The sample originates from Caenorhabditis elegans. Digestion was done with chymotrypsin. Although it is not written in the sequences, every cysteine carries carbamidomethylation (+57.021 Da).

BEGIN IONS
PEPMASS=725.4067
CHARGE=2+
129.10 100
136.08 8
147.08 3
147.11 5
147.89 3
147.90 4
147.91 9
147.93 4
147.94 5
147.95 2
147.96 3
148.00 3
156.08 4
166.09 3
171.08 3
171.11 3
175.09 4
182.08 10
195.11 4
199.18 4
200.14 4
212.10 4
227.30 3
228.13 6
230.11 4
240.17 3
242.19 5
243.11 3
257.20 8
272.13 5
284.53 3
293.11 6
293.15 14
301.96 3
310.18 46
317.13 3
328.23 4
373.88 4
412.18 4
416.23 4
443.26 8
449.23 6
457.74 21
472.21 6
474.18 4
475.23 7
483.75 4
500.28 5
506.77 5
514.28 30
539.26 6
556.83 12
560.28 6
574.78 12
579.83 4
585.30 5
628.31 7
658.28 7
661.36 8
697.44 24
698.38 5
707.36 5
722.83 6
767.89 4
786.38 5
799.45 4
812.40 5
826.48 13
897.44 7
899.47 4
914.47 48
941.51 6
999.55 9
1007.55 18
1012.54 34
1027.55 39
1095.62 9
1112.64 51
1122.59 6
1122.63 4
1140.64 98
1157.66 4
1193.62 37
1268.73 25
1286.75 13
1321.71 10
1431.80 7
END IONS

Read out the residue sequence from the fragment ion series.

In neutral form, the 2+ precursor at m/z 725.4067 has a mass of 1448.799 Da.

Series: y; read from: C-terminus; start: water plus a proton (19.018):
y1 182.08: +163.06 = Y
y2 310.18: +128.10 = K
y? 1007.55: +697.37 = a gap, not read here
y? 1122.59: +115.04 = D
y? 1193.62: +71.03 = A
y? 1321.71: +128.09 = K
Last y ion to MH+: 128.10 = K

b ions in order from the N-terminus, measured from a proton (1.007):
b2 257.20: +256.19 = possibly K + K
b3 328.23: +71.03 = A
b4 443.26: +115.03 = D
b? 799.45: +356.19 = a gap, not read here
b? 914.47: +115.02 = D
b? 1027.55: +113.08 = L/I
b? 1140.64: +113.09 = L/I
b? 1268.73: +128.09 = K
Difference between MH+ less water and the last b ion: 163.07 = Y

Together the steps give KKAD[356.19 Da]DLLKY, with each open stretch written as its mass. Any L could be I.

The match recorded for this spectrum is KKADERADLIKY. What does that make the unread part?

ERA accounts for the 356.19 gap (calc. 356.181).
Whole peptide: calculated 1448.799 Da, measured 1448.799.

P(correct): 99%
Peak identities: 1140.64 is b10; 1112.64 is a10; 914.47 is b8; 310.18 is y2; 1027.55 is b9; 1193.62 is y10; 514.28 is b9++; 1268.73 is b11; 457.74 is b8++; 1007.55 is y8; 293.15 is y2-NH3; 182.08 is y1; 1321.71 is y11; 999.55 is a9; 257.20 is b2; 661.36 is y11++; 443.26 is b4; 136.08 is Imm-Y; 897.44 is b8-NH3; 449.23 is b8-NH3++; 472.21 is ADER internal; 1122.59 is y9; 242.19 is IK internal; 1122.63 is b10-H2O; 328.23 is b3; 799.45 is b7; 200.14 is KA internal; 240.17 is b2-NH3